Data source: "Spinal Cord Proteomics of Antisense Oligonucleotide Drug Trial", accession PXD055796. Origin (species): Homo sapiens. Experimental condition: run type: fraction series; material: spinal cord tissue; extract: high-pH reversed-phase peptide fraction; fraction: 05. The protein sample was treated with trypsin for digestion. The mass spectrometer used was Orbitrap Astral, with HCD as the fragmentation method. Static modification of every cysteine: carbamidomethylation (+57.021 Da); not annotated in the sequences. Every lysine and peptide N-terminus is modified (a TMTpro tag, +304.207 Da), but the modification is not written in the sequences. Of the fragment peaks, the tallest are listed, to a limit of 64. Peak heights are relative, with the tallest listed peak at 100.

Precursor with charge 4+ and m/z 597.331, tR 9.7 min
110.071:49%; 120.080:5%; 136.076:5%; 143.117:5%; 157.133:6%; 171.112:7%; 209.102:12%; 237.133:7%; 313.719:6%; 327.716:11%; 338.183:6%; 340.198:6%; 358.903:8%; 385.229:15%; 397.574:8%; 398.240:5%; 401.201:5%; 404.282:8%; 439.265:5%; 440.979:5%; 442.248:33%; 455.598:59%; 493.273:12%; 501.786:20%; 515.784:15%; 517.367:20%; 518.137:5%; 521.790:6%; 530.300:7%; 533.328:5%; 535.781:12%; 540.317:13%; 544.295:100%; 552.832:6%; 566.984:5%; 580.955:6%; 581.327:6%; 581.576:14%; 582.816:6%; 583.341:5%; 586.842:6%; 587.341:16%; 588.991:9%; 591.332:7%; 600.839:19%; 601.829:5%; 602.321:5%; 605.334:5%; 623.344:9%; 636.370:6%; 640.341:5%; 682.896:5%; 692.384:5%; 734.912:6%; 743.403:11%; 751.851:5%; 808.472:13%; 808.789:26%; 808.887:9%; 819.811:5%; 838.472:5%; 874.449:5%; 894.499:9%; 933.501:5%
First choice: VIHDNFGIVEGLM[Oxidation]TTVHAI
Confidence in the match: 90%
Not ruled out: n/a
Modifications: oxidation on M13
Calculated monoisotopic mass: 2385.2687 Da
Explained intensity: 54%
Bond coverage: 12 of 18
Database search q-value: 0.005
From protein: Glyceraldehyde-3-phosphate dehydrogenase (GAPDH, P04406)
Specificity: one end was not made by the enzyme
Residues the ladder does not order: V9-G11, L12-T14, H17-I19
Fragment matches:
m/z 544.295: b7(2+)
m/z 110.071: H immonium
m/z 442.248: b5(2+)
m/z 517.367: b2
m/z 600.839: b8(2+)
m/z 385.229: b4(2+)
m/z 515.784: b6(2+)
m/z 581.576: parent-64(4+) 13C
m/z 540.317: y5
m/z 209.102: HA internal
m/z 535.781: b7-17(2+)
m/z 327.716: b3(2+)
m/z 743.403: b11(2+)
m/z 623.344: y6-18
m/z 894.499: y9-64
m/z 404.282: b1
m/z 237.133: VH internal
m/z 171.112: GI internal
m/z 340.198: y3
m/z 581.327: parent-64(4+)
m/z 338.183: TVH internal
m/z 143.117: GI-28 internal
m/z 439.265: y4
m/z 120.080: F immonium